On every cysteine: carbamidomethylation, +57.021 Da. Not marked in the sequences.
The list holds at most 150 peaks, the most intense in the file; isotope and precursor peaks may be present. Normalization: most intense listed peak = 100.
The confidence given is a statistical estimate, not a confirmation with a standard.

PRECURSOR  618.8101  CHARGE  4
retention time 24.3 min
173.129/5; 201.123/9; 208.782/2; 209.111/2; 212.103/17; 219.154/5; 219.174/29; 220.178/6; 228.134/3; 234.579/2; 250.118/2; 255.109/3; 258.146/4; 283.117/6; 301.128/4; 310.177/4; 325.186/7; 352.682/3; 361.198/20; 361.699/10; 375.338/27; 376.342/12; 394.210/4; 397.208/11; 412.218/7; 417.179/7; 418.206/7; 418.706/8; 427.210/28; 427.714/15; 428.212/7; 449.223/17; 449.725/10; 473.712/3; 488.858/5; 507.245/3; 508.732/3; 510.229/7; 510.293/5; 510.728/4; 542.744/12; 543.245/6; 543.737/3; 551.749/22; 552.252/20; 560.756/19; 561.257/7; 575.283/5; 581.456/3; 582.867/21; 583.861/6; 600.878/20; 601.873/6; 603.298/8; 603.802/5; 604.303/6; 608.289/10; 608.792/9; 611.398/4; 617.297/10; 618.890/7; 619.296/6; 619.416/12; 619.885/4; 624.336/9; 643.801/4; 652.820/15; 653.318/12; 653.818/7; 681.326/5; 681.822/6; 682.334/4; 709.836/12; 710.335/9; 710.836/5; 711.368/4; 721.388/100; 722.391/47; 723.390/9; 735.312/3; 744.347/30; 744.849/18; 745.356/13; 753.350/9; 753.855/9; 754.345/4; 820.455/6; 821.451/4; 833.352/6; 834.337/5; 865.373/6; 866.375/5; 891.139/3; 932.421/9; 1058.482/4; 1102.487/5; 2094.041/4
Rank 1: DLDGHGTHVSTIAGGSFVPNISYK
Certainty: firm, 99%
Runners-up: none
Mods: none; Mass error: +1.3 ppm; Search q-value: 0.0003
Annotation:
| m/z | ion |
|---|---|
| 310.177 | y2 |
| 397.208 | y3 |
| 510.293 | y4 |
| 624.336 | y5 |
| 721.388 | y6 |
| 361.198 | y6²⁺ |
| 820.455 | y7 |
| 833.352 | b8 |
| 417.179 | b8²⁺ |
| 932.421 | b9 |
| 510.229 | b10²⁺ |
| 560.756 | b11²⁺ |
| 652.820 | b13²⁺ |
| 681.326 | b14²⁺ |
| 709.836 | b15²⁺ |
| 753.350 | b16²⁺ |
| 352.682 | y6-NH3²⁺ |
| 1102.487 | b11-H2O |
| 551.749 | b11-H2O²⁺ |
| 608.289 | b12-H2O²⁺ |
| 643.801 | b13-H2O²⁺ |
| 744.347 | b16-H2O²⁺ |
| 201.123 | a2 |
| 212.103 | int(PN) |
| 228.134 | int(NI) |
| 325.186 | int(PNI) |
| 412.218 | int(PNIS) |
| 575.283 | int(PNISY) |
| 361.699 | y6²⁺+i |
| 510.728 | b10²⁺+i |
| 552.252 | b11-H2O²⁺+i |
| 561.257 | b11²⁺+i |
| 608.792 | b12-H2O²⁺+i |
| 653.318 | b13²⁺+i |
| 653.818 | b13²⁺+2i |
| 681.822 | b14²⁺+i |
| 710.335 | b15²⁺+i |
| 710.836 | b15²⁺+2i |
| 722.391 | y6+i |
| 723.390 | y6+2i |
| 744.849 | b16-H2O²⁺+i |
| 745.356 | b16-H2O²⁺+2i |
| 753.855 | b16²⁺+i |
| 821.451 | y7+i |

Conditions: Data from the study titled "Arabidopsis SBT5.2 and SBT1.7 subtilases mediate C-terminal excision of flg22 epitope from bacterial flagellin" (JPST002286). Conditions of this sample: organism: Arabidopsis thaliana; strain: Columbia; material: native 2D gel piece of submerged culture medium; genotype: wild type; medium: B5 liquid medium with 1% sucrose; extract: in-gel Lys-C/trypsin digest. The protein sample was treated with trypsin for digestion. Acquisition details: instrument Q Exactive, fragmentation HCD.